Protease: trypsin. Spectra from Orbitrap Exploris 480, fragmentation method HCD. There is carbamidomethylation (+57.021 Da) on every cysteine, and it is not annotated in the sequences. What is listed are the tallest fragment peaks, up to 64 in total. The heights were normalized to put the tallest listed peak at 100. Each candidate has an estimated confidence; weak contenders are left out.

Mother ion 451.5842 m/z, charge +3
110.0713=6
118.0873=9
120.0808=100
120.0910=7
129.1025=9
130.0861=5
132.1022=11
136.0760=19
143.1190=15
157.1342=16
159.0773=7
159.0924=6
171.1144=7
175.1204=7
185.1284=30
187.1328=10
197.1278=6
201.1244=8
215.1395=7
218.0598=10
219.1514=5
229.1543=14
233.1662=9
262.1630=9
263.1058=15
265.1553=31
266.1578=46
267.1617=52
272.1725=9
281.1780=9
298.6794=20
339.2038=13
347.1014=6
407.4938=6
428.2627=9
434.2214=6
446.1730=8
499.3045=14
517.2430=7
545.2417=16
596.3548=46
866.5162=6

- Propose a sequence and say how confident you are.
  GCEVVVIPAGVPR [99%]

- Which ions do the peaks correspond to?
  y1 at 175.12 | b2 at 218.06 | y2 at 272.17 | y6²⁺ at 298.68 | internal IPAG at 339.20 | b3 at 347.10 | y4 at 428.26 | b4 at 446.17 | y5 at 499.30 | a5 at 517.24 | b5 at 545.24 | y6 at 596.35

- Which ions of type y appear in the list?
  y1, y2, y4, y5 and y6.